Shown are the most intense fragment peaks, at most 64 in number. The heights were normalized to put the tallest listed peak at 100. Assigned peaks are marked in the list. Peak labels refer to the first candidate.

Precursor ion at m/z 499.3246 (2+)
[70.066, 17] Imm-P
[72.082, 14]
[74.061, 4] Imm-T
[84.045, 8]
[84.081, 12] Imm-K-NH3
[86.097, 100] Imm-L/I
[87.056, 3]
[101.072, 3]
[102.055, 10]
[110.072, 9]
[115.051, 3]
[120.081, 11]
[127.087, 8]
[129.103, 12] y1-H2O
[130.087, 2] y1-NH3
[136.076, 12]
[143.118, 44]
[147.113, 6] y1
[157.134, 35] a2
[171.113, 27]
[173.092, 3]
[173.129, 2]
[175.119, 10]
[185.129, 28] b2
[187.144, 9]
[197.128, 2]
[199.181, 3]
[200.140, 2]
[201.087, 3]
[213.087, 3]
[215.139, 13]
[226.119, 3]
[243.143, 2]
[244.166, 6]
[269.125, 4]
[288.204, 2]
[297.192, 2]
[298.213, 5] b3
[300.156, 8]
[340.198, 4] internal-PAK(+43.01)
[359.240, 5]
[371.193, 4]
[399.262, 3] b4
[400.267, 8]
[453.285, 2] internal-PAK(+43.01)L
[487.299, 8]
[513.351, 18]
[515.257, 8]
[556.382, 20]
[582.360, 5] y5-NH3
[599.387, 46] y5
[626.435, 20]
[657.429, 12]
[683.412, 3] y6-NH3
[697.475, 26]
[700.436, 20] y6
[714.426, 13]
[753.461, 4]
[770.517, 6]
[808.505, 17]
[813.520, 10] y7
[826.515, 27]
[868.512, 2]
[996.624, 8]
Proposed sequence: ALITPAK(+43.01)LK
Probability: 90%
Monoisotopic mass: 996.6332 Da; Share of listed intensity explained: 42%

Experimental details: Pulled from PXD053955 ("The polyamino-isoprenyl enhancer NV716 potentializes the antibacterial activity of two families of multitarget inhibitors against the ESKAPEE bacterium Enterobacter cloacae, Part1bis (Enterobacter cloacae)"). Sample origin: Enterobacter cloacae. Sample conditions: strain: ATCC 23355; material: cell lysate; extract: streptavidin enrichment of click-labelled proteins. Proteins were digested with trypsin. Data acquired on Q Exactive Plus. Fragments with a clear isotope pattern were recalculated as singly charged ions.